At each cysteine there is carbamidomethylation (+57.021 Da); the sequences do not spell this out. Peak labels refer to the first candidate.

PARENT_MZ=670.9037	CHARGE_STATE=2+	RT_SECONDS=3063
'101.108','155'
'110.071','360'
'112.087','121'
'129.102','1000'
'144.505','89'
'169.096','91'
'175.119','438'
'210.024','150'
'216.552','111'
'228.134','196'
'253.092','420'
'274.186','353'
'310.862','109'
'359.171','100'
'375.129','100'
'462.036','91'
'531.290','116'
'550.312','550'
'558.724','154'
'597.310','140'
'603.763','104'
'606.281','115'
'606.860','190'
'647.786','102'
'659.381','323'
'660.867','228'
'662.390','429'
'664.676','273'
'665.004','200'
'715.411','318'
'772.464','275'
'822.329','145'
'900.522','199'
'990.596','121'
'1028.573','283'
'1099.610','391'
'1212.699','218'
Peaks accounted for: 101.108 -> a_1 | 112.087 -> Imm-R-NH3 | 175.119 -> y_1 | 274.186 -> y_2 | 531.290 -> y_4 | 550.312 -> y_9^2 | 606.860 -> y_10^2 | 659.381 -> y_5 | 662.390 -> precursor-NH3^2 | 772.464 -> y_6 | 900.522 -> y_7 | 1028.573 -> y_8 | 1099.610 -> y_9 | 1212.699 -> y_10
ID: KLAQQIKQEVR - almost certain
Mods: none
Calculated monoisotopic mass: 1339.7936 Da
Precursor error: -0.5 ppm
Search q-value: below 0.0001
From protein: Bifunctional methylenetetrahydrofolate dehydrogenase/cyclohydrolase, mitochondrial (MTHFD2, P13995)
Organism: Homo sapiens
Stretches of unproven order: Q8-E9

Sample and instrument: The study covers Homo sapiens and Mus musculus. Cleaved with trypsin. Instrument: Q Exactive.